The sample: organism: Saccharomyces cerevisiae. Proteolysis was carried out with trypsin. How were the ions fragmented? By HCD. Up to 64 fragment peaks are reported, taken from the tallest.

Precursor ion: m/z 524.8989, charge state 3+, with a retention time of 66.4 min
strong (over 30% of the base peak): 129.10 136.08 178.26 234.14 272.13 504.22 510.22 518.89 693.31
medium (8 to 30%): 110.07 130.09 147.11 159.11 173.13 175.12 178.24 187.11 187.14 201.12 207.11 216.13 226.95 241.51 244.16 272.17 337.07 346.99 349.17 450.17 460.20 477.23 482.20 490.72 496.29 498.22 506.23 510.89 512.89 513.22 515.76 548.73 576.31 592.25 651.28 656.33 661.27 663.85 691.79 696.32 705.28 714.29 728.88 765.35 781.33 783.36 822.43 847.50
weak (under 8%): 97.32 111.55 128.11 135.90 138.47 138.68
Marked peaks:
129.10 → y1-H2O
130.09 → y1-NH3
147.11 → y1
216.13 → y2-H2O
234.14 → y2
272.13 → b2
349.17 → y3
460.20 → y4-NH3
477.23 → y4
518.89 → parent-H2O 3+
548.73 → b10 2+
592.25 → y5
651.28 → y12 2+
661.27 → b12-H2O 2+
693.31 → y6
705.28 → b13-NH3 2+
Possible sequences:
- RDGVLDSVTDQDSK with a calcium ion in place of two protons (+37.947 Da) (unlocalised): 0.90